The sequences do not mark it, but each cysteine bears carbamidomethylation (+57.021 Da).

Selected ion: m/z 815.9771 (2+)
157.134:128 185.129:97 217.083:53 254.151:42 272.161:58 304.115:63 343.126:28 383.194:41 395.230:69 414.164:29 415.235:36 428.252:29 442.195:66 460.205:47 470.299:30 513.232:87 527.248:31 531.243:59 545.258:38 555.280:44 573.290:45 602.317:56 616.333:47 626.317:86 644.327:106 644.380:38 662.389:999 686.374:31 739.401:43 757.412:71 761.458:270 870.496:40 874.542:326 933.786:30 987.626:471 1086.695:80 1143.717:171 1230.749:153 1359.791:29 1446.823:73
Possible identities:
1) AISESGVILVPGLFTK (confidence 99%)
Modified residues: none
Chemical formula: C76H127N17O22
Theoretical neutral mass: 1629.9342 Da
Error: +3.4 ppm
Explained intensity: 86%
Backbone bonds with an ion: 10 of 15
Measured neutral mass: 1629.940 Da
Stretches of unproven order: A1-I2, P11-L13, F14-K16
Peak labels: 157.134 (a2+) | 185.129 (b2+) | 217.083 (SE internal) | 254.151 (b3-H2O+) | 272.161 (b3+) | 304.115 (SES internal) | 383.194 (b4-H2O+) | 395.230 (y3+) | 415.235 (PGLF internal) | 527.248 (b6-H2O+) | 545.258 (b6+) | 616.333 (a7+) | 626.317 (b7-H2O+) | 644.327 (b7+) | 644.380 (y6-H2O+) | 662.389 (y6+) | 739.401 (b8-H2O+) | 757.412 (b8+) | 761.458 (y7+) | 870.496 (b9+) | 874.542 (y8+) | 987.626 (y9+) | 1086.695 (y10+) | 1143.717 (y11+) | 1230.749 (y12+) | 1359.791 (y13+) | 1446.823 (y14+)

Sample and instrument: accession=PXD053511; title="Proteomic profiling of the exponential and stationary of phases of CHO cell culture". Organism of origin: Cricetulus griseus. Experimental condition: strain: CHO-K1GS (non-antibody producing); material: cell pellet; medium: CD FortiCHO with 4 mM L-glutamine; treatment: cycloheximide before harvest; dose: 100 µg/ml for 5 min; time: 96 h (exponential phase). Protein digestion was performed with trypsin. The fragmentation method was HCD, and the measurements were made on Orbitrap Eclipse.